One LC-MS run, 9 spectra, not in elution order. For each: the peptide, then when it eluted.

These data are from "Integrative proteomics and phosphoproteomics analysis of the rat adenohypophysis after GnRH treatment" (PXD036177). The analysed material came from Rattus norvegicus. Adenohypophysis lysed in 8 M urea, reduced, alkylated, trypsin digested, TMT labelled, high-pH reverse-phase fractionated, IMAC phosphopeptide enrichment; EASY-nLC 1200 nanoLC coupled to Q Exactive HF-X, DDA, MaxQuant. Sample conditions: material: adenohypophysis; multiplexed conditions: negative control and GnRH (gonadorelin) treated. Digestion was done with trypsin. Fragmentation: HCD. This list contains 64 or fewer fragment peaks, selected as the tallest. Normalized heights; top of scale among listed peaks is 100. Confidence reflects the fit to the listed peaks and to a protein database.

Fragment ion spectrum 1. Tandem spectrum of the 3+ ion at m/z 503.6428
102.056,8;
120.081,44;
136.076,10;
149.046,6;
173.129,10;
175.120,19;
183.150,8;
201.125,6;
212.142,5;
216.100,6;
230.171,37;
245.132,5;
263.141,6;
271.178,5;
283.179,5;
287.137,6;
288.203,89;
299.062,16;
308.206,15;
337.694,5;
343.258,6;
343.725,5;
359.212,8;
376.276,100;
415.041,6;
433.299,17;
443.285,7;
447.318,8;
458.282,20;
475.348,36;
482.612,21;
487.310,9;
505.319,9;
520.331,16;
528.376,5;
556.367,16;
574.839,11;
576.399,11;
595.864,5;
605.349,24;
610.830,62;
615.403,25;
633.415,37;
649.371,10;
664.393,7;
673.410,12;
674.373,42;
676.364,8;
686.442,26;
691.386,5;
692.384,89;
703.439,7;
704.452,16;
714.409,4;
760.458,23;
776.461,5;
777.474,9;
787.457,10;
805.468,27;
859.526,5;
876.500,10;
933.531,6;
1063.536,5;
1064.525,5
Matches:
1. (tmt)-EVFSIAGTVK(tmt) | 0.99
Ions assigned:
102.056,8 (Imm-E);
120.081,44 (Imm-F);
136.076,10 (n/a);
149.046,6 (n/a);
173.129,10 (int SI-CO);
175.120,19 (n/a);
183.150,8 (n/a);
201.125,6 (int SI);
212.142,5 (n/a);
216.100,6 (n/a);
230.171,37 (cleaved tag);
245.132,5 (n/a);
263.141,6 (n/a);
271.178,5 (n/a);
283.179,5 (n/a);
287.137,6 (n/a);
288.203,89 (n/a);
299.062,16 (n/a);
308.206,15 (y4-H2O++);
337.694,5 (n/a);
343.258,6 (n/a);
343.725,5 (y5-H2O++);
359.212,8 (b1);
376.276,100 (y1);
415.041,6 (n/a);
433.299,17 (n/a);
443.285,7 (n/a);
447.318,8 (n/a);
458.282,20 (b2);
475.348,36 (y2);
482.612,21 (n/a);
487.310,9 (n/a);
505.319,9 (n/a);
520.331,16 (n/a);
528.376,5 (n/a);
556.367,16 (n/a);
574.839,11 (n/a);
576.399,11 (y3);
595.864,5 (n/a);
605.349,24 (b3);
610.830,62 (n/a);
615.403,25 (y4-H2O);
633.415,37 (y4);
649.371,10 (n/a);
664.393,7 (a4);
673.410,12 (n/a);
674.373,42 (b4-H2O);
676.364,8 (n/a);
686.442,26 (y5-H2O);
691.386,5 (n/a);
692.384,89 (b4);
703.439,7 (n/a);
704.452,16 (y5);
714.409,4 (n/a);
760.458,23 (n/a);
776.461,5 (n/a);
777.474,9 (a5);
787.457,10 (b5-H2O);
805.468,27 (b5);
859.526,5 (n/a);
876.500,10 (b6);
933.531,6 (b7);
1063.536,5 (n/a);
1064.525,5 (n/a)
Likely also present: (tmt)-VNIFGVESGK(tmt), 3+, precursor 503.30. Ions: 433.299 [y2] | 443.285 [b2] | 520.331 [y3] | 556.367 [b3] | 649.371 [y4] | 703.439 [b4] | 760.458 [b5] | 859.526 [b6]
Eluted at 45.1 min

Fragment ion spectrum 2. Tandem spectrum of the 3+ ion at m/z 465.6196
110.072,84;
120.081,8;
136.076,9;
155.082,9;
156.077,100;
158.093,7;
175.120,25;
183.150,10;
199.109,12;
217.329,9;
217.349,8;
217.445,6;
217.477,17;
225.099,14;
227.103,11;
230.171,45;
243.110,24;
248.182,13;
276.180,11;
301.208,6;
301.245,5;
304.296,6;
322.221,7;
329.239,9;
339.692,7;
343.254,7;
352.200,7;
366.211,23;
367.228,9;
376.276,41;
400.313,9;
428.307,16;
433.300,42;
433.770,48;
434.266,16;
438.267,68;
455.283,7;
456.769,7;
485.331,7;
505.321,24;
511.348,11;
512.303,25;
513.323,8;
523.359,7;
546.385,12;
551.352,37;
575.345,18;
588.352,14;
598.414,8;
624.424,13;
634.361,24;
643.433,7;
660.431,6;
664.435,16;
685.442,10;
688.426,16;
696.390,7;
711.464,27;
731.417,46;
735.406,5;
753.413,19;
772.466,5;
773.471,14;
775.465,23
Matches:
1. (tmt)-AHILPEEK(tmt) | 0.99
Ions assigned:
110.072,84 (Imm-H);
120.081,8 (n/a);
136.076,9 (n/a);
155.082,9 (n/a);
156.077,100 (n/a);
158.093,7 (n/a);
175.120,25 (n/a);
183.150,10 (n/a);
199.109,12 (n/a);
217.329,9 (n/a);
217.349,8 (n/a);
217.445,6 (n/a);
217.477,17 (n/a);
225.099,14 (n/a);
227.103,11 (n/a);
230.171,45 (cleaved tag);
243.110,24 (n/a);
248.182,13 (n/a);
276.180,11 (b3++);
301.208,6 (b1);
301.245,5 (n/a);
304.296,6 (n/a);
322.221,7 (n/a);
329.239,9 (n/a);
339.692,7 (n/a);
343.254,7 (n/a);
352.200,7 (n/a);
366.211,23 (y4++);
367.228,9 (n/a);
376.276,41 (y1);
400.313,9 (n/a);
428.307,16 (n/a);
433.300,42 (n/a);
433.770,48 (n/a);
434.266,16 (n/a);
438.267,68 (b2);
455.283,7 (n/a);
456.769,7 (n/a);
485.331,7 (n/a);
505.321,24 (y2);
511.348,11 (n/a);
512.303,25 (n/a);
513.323,8 (n/a);
523.359,7 (a3);
546.385,12 (n/a);
551.352,37 (b3);
575.345,18 (n/a);
588.352,14 (n/a);
598.414,8 (n/a);
624.424,13 (n/a);
634.361,24 (y3);
643.433,7 (n/a);
660.431,6 (n/a);
664.435,16 (b4);
685.442,10 (n/a);
688.426,16 (n/a);
696.390,7 (n/a);
711.464,27 (n/a);
731.417,46 (y4);
735.406,5 (n/a);
753.413,19 (n/a);
772.466,5 (n/a);
773.471,14 (n/a);
775.465,23 (n/a)
Likely also present: (tmt)-GPAGPSGPIGK(tmt), 3+, precursor 465.95. Ions: 433.300 [y2] | 455.283 [b3] | 512.303 [b4] | 546.385 [y3] | 643.433 [y4] | 696.390 [b6] | 753.413 [b7]
Eluted at 26.3 min

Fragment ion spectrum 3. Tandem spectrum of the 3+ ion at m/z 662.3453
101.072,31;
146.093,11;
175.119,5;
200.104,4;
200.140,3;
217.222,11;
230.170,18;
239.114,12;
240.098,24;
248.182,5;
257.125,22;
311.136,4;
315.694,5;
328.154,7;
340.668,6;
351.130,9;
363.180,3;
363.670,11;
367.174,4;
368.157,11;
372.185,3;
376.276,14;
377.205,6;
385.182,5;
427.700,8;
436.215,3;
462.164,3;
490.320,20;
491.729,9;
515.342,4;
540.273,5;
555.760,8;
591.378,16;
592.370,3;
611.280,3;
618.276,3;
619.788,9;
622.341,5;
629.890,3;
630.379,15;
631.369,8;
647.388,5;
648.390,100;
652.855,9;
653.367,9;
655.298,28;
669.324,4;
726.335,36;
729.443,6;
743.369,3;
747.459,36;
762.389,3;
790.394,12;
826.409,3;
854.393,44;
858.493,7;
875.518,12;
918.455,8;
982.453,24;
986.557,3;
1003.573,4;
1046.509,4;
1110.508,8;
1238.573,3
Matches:
1. (tmt)-M(ox)YDAQQQQVGTNK(tmt) | 0.99
Ions assigned:
101.072,31 (Imm-Q);
146.093,11 (n/a);
175.119,5 (n/a);
200.104,4 (int AQ);
200.140,3 (n/a);
217.222,11 (n/a);
230.170,18 (cleaved tag);
239.114,12 (n/a);
240.098,24 (n/a);
248.182,5 (n/a);
257.125,22 (int QQ);
311.136,4 (n/a);
315.694,5 (y4-H2O++);
328.154,7 (n/a);
340.668,6 (n/a);
351.130,9 (n/a);
363.180,3 (n/a);
363.670,11 (n/a);
367.174,4 (n/a);
368.157,11 (n/a);
372.185,3 (n/a);
376.276,14 (y1);
377.205,6 (b1);
385.182,5 (int QQQ);
427.700,8 (n/a);
436.215,3 (n/a);
462.164,3 (n/a);
490.320,20 (y2);
491.729,9 (n/a);
515.342,4 (n/a);
540.273,5 (b2);
555.760,8 (n/a);
591.378,16 (n/a);
592.370,3 (n/a);
611.280,3 (n/a);
618.276,3 (n/a);
619.788,9 (n/a);
622.341,5 (n/a);
629.890,3 (n/a);
630.379,15 (y4-H2O);
631.369,8 (y4-NH3);
647.388,5 (n/a);
648.390,100 (y4);
652.855,9 (n/a);
653.367,9 (n/a);
655.298,28 (b3);
669.324,4 (n/a);
726.335,36 (b4);
729.443,6 (y5-H2O);
743.369,3 (n/a);
747.459,36 (y5);
762.389,3 (n/a);
790.394,12 (b5-CH4SO);
826.409,3 (n/a);
854.393,44 (b5);
858.493,7 (y6-NH3);
875.518,12 (y6);
918.455,8 (b6-CH4SO);
982.453,24 (b6);
986.557,3 (y7-NH3);
1003.573,4 (y7);
1046.509,4 (b7-CH4SO);
1110.508,8 (b7);
1238.573,3 (b8)
Eluted at 19.8 min

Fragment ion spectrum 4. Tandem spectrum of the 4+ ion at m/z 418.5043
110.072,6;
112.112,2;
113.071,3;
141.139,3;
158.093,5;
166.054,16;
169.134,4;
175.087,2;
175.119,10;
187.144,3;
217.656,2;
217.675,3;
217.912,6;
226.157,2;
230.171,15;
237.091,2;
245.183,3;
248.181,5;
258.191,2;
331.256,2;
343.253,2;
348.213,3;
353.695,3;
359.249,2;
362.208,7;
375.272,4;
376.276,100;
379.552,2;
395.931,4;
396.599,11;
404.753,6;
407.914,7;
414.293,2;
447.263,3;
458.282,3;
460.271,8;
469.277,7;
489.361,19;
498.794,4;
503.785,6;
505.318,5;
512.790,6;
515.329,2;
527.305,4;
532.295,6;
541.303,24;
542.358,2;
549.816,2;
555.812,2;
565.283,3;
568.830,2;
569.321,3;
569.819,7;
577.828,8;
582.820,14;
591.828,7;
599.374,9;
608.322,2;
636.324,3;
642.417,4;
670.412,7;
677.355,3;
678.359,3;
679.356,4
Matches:
1. (tmt)-REHALTSGTIK(tmt) | 0.98
Ions assigned:
110.072,6 (Imm-H);
112.112,2 (n/a);
113.071,3 (n/a);
141.139,3 (n/a);
158.093,5 (n/a);
166.054,16 (n/a);
169.134,4 (n/a);
175.087,2 (n/a);
175.119,10 (n/a);
187.144,3 (n/a);
217.656,2 (n/a);
217.675,3 (n/a);
217.912,6 (n/a);
226.157,2 (n/a);
230.171,15 (cleaved tag);
237.091,2 (n/a);
245.183,3 (y2++);
248.181,5 (n/a);
258.191,2 (n/a);
331.256,2 (n/a);
343.253,2 (n/a);
348.213,3 (n/a);
353.695,3 (b4-NH3++);
359.249,2 (y1-NH3);
362.208,7 (b4++);
375.272,4 (n/a);
376.276,100 (y1);
379.552,2 (n/a);
395.931,4 (n/a);
396.599,11 (n/a);
404.753,6 (n/a);
407.914,7 (n/a);
414.293,2 (n/a);
447.263,3 (n/a);
458.282,3 (n/a);
460.271,8 (b6-H2O++);
469.277,7 (b6++);
489.361,19 (y2);
498.794,4 (n/a);
503.785,6 (b7-H2O++);
505.318,5 (n/a);
512.790,6 (b7++);
515.329,2 (n/a);
527.305,4 (n/a);
532.295,6 (b8-H2O++);
541.303,24 (b8++);
542.358,2 (n/a);
549.816,2 (n/a);
555.812,2 (n/a);
565.283,3 (n/a);
568.830,2 (n/a);
569.321,3 (n/a);
569.819,7 (n/a);
577.828,8 (n/a);
582.820,14 (b9-H2O++);
591.828,7 (b9++);
599.374,9 (n/a);
608.322,2 (n/a);
636.324,3 (n/a);
642.417,4 (n/a);
670.412,7 (n/a);
677.355,3 (n/a);
678.359,3 (n/a);
679.356,4 (n/a)
Eluted at 16.8 min

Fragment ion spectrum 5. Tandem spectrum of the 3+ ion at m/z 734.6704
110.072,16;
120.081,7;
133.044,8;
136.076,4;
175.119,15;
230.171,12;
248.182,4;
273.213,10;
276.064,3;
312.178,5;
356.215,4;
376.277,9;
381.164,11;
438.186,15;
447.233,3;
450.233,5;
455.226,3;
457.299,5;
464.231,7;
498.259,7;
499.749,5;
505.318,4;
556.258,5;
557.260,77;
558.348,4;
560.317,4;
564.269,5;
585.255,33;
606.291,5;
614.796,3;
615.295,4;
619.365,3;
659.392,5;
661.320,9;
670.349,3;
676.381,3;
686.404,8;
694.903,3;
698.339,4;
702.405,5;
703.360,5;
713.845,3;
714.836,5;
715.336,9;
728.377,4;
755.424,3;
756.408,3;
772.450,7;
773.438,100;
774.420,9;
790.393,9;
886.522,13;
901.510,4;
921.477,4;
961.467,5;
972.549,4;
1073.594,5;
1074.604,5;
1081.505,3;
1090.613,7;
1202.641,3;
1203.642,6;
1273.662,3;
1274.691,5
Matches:
1. (tmt)-VQTQC(cam)DC(cam)C(cam)FLYWHR | 0.99
Ions assigned:
110.072,16 (Imm-H);
120.081,7 (Imm-F);
133.044,8 (Imm-C(cam));
136.076,4 (Imm-Y);
175.119,15 (y1);
230.171,12 (cleaved tag);
248.182,4 (n/a);
273.213,10 (n/a);
276.064,3 (n/a);
312.178,5 (y2);
356.215,4 (n/a);
376.277,9 (n/a);
381.164,11 (n/a);
438.186,15 (n/a);
447.233,3 (n/a);
450.233,5 (n/a);
455.226,3 (n/a);
457.299,5 (b2);
464.231,7 (n/a);
498.259,7 (y3);
499.749,5 (n/a);
505.318,4 (n/a);
556.258,5 (n/a);
557.260,77 (n/a);
558.348,4 (b3);
560.317,4 (n/a);
564.269,5 (n/a);
585.255,33 (n/a);
606.291,5 (n/a);
614.796,3 (n/a);
615.295,4 (n/a);
619.365,3 (n/a);
659.392,5 (n/a);
661.320,9 (y4);
670.349,3 (n/a);
676.381,3 (n/a);
686.404,8 (b4);
694.903,3 (n/a);
698.339,4 (n/a);
702.405,5 (n/a);
703.360,5 (n/a);
713.845,3 (n/a);
714.836,5 (n/a);
715.336,9 (n/a);
728.377,4 (n/a);
755.424,3 (n/a);
756.408,3 (n/a);
772.450,7 (n/a);
773.438,100 (n/a);
774.420,9 (n/a);
790.393,9 (n/a);
886.522,13 (n/a);
901.510,4 (n/a);
921.477,4 (y6);
961.467,5 (b6);
972.549,4 (n/a);
1073.594,5 (n/a);
1074.604,5 (n/a);
1081.505,3 (y7);
1090.613,7 (n/a);
1202.641,3 (n/a);
1203.642,6 (n/a);
1273.662,3 (n/a);
1274.691,5 (n/a)
Eluted at 39.3 min

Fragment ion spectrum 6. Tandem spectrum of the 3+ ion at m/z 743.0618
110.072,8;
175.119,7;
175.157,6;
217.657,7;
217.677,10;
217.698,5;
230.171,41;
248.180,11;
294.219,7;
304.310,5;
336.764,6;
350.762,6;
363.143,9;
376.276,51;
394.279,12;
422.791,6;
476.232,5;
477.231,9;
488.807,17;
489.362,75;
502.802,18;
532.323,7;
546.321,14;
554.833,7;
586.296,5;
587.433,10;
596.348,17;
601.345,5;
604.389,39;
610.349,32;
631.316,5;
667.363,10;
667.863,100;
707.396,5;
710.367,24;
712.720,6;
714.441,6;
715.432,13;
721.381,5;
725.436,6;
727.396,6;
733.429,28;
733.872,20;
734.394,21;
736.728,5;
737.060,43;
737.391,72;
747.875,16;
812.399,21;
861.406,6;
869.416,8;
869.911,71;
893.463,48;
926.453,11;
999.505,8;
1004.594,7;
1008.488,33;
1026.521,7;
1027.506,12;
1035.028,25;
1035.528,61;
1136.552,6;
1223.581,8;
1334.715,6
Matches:
1. (tmt)-K(tmt)LSGC(cam)SQDC(cam)EDLK(tmt) | 0.99
Ions assigned:
110.072,8 (n/a);
175.119,7 (n/a);
175.157,6 (n/a);
217.657,7 (n/a);
217.677,10 (n/a);
217.698,5 (n/a);
230.171,41 (cleaved tag);
248.180,11 (n/a);
294.219,7 (b1++);
304.310,5 (n/a);
336.764,6 (n/a);
350.762,6 (b2++);
363.143,9 (n/a);
376.276,51 (y1);
394.279,12 (b3++);
422.791,6 (b4++);
476.232,5 (n/a);
477.231,9 (n/a);
488.807,17 (n/a);
489.362,75 (y2);
502.802,18 (b5++);
532.323,7 (n/a);
546.321,14 (b6++);
554.833,7 (n/a);
586.296,5 (n/a);
587.433,10 (b1);
596.348,17 (n/a);
601.345,5 (b7-H2O++);
604.389,39 (y3);
610.349,32 (b7++);
631.316,5 (n/a);
667.363,10 (n/a);
667.863,100 (b8++);
707.396,5 (n/a);
710.367,24 (n/a);
712.720,6 (n/a);
714.441,6 (n/a);
715.432,13 (n/a);
721.381,5 (n/a);
725.436,6 (n/a);
727.396,6 (n/a);
733.429,28 (y4);
733.872,20 (n/a);
734.394,21 (n/a);
736.728,5 (n/a);
737.060,43 (precursor-H2O+++);
737.391,72 (precursor-NH3+++);
747.875,16 (b9++);
812.399,21 (b10++);
861.406,6 (b11-NH3++);
869.416,8 (n/a);
869.911,71 (b11++);
893.463,48 (y5);
926.453,11 (b12++);
999.505,8 (n/a);
1004.594,7 (b5);
1008.488,33 (y6);
1026.521,7 (n/a);
1027.506,12 (n/a);
1035.028,25 (n/a);
1035.528,61 (n/a);
1136.552,6 (y7);
1223.581,8 (y8);
1334.715,6 (b8)
Eluted at 25.6 min

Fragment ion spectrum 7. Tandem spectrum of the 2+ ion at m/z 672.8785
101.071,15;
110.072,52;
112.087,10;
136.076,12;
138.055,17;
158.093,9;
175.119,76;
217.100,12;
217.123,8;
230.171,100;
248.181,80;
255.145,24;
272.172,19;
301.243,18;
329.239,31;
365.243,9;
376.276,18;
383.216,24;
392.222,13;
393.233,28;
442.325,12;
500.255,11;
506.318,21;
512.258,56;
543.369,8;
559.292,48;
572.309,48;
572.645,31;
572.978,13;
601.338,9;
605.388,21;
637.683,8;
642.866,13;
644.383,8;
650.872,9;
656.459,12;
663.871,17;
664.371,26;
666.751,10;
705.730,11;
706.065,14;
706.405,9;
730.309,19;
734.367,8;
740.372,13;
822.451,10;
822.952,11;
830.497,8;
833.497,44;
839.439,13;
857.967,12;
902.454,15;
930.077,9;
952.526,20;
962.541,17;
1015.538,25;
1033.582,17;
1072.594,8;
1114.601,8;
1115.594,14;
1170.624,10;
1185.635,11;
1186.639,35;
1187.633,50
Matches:
1. (tmt)-YLVIDEAHR | 0.99
Ions assigned:
101.071,15 (n/a);
110.072,52 (Imm-H);
112.087,10 (Imm-R-NH3);
136.076,12 (Imm-Y);
138.055,17 (n/a);
158.093,9 (y1-NH3);
175.119,76 (y1);
217.100,12 (n/a);
217.123,8 (n/a);
230.171,100 (cleaved tag);
248.181,80 (n/a);
255.145,24 (n/a);
272.172,19 (n/a);
301.243,18 (n/a);
329.239,31 (n/a);
365.243,9 (a1);
376.276,18 (n/a);
383.216,24 (y3);
392.222,13 (n/a);
393.233,28 (b1);
442.325,12 (n/a);
500.255,11 (n/a);
506.318,21 (b2);
512.258,56 (y4);
543.369,8 (n/a);
559.292,48 (n/a);
572.309,48 (n/a);
572.645,31 (n/a);
572.978,13 (n/a);
601.338,9 (n/a);
605.388,21 (b3);
637.683,8 (n/a);
642.866,13 (n/a);
644.383,8 (n/a);
650.872,9 (n/a);
656.459,12 (n/a);
663.871,17 (precursor-H2O++);
664.371,26 (precursor-NH3++);
666.751,10 (n/a);
705.730,11 (n/a);
706.065,14 (n/a);
706.405,9 (n/a);
730.309,19 (n/a);
734.367,8 (n/a);
740.372,13 (y6);
822.451,10 (n/a);
822.952,11 (n/a);
830.497,8 (n/a);
833.497,44 (b5);
839.439,13 (y7);
857.967,12 (n/a);
902.454,15 (n/a);
930.077,9 (n/a);
952.526,20 (y8);
962.541,17 (b6);
1015.538,25 (n/a);
1033.582,17 (b7);
1072.594,8 (n/a);
1114.601,8 (n/a);
1115.594,14 (n/a);
1170.624,10 (n/a);
1185.635,11 (n/a);
1186.639,35 (n/a);
1187.633,50 (n/a)
Eluted at 30.7 min

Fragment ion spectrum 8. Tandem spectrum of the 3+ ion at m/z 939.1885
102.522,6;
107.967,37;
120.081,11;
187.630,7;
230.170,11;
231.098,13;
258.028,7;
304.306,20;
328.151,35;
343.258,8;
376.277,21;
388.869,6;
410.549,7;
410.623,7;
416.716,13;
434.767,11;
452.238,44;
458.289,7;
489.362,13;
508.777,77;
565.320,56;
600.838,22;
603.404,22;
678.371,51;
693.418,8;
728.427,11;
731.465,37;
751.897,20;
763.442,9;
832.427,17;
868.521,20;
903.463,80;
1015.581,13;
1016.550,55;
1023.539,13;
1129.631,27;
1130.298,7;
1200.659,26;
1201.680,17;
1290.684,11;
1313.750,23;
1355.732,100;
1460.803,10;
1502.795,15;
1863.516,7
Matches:
1. (tmt)-DLSSAEAILALFPENFHQNLK(tmt) | 0.98
Ions assigned:
102.522,6 (n/a);
107.967,37 (n/a);
120.081,11 (Imm-F);
187.630,7 (n/a);
230.170,11 (cleaved tag);
231.098,13 (n/a);
258.028,7 (n/a);
304.306,20 (n/a);
328.151,35 (n/a);
343.258,8 (n/a);
376.277,21 (y1);
388.869,6 (n/a);
410.549,7 (n/a);
410.623,7 (n/a);
416.716,13 (n/a);
434.767,11 (y5++);
452.238,44 (n/a);
458.289,7 (b2);
489.362,13 (y2);
508.777,77 (n/a);
565.320,56 (y7++);
600.838,22 (n/a);
603.404,22 (y3);
678.371,51 (y9++);
693.418,8 (n/a);
728.427,11 (n/a);
731.465,37 (y4);
751.897,20 (y10++);
763.442,9 (n/a);
832.427,17 (b6);
868.521,20 (y5);
903.463,80 (b7);
1015.581,13 (y6);
1016.550,55 (b8);
1023.539,13 (n/a);
1129.631,27 (b9);
1130.298,7 (n/a);
1200.659,26 (b10);
1201.680,17 (n/a);
1290.684,11 (n/a);
1313.750,23 (b11);
1355.732,100 (y9);
1460.803,10 (b12);
1502.795,15 (y10);
1863.516,7 (n/a)
Eluted at 55.0 min

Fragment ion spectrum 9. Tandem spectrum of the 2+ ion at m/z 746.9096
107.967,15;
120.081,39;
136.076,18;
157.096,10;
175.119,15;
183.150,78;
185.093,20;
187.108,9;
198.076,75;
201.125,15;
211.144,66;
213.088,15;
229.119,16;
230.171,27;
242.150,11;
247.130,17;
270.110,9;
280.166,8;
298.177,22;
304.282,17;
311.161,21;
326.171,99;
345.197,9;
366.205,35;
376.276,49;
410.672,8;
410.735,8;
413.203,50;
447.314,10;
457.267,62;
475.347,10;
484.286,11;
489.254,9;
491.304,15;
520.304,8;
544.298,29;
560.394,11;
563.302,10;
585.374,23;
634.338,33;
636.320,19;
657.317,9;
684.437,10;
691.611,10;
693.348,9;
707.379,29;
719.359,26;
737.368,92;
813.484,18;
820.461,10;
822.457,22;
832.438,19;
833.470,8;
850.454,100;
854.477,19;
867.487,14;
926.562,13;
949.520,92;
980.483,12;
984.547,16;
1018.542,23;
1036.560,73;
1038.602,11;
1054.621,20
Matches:
1. (tmt)-DSGFTIVSPLDI | 0.99
Ions assigned:
107.967,15 (n/a);
120.081,39 (Imm-F);
136.076,18 (n/a);
157.096,10 (n/a);
175.119,15 (n/a);
183.150,78 (n/a);
185.093,20 (n/a);
187.108,9 (n/a);
198.076,75 (n/a);
201.125,15 (n/a);
211.144,66 (n/a);
213.088,15 (n/a);
229.119,16 (y2-H2O);
230.171,27 (cleaved tag);
242.150,11 (n/a);
247.130,17 (y2);
270.110,9 (n/a);
280.166,8 (int SPL-H2O);
298.177,22 (int SPL);
304.282,17 (n/a);
311.161,21 (n/a);
326.171,99 (int PLD);
345.197,9 (b1);
366.205,35 (n/a);
376.276,49 (n/a);
410.672,8 (n/a);
410.735,8 (n/a);
413.203,50 (int SPLD);
447.314,10 (n/a);
457.267,62 (y4);
475.347,10 (n/a);
484.286,11 (n/a);
489.254,9 (b3);
491.304,15 (n/a);
520.304,8 (n/a);
544.298,29 (y5);
560.394,11 (n/a);
563.302,10 (n/a);
585.374,23 (n/a);
634.338,33 (n/a);
636.320,19 (b4);
657.317,9 (n/a);
684.437,10 (n/a);
691.611,10 (n/a);
693.348,9 (n/a);
707.379,29 (n/a);
719.359,26 (b5-H2O);
737.368,92 (b5);
813.484,18 (n/a);
820.461,10 (n/a);
822.457,22 (a6);
832.438,19 (b6-H2O);
833.470,8 (n/a);
850.454,100 (b6);
854.477,19 (n/a);
867.487,14 (n/a);
926.562,13 (n/a);
949.520,92 (b7);
980.483,12 (n/a);
984.547,16 (n/a);
1018.542,23 (b8-H2O);
1036.560,73 (b8);
1038.602,11 (n/a);
1054.621,20 (n/a)
Eluted at 55.0 min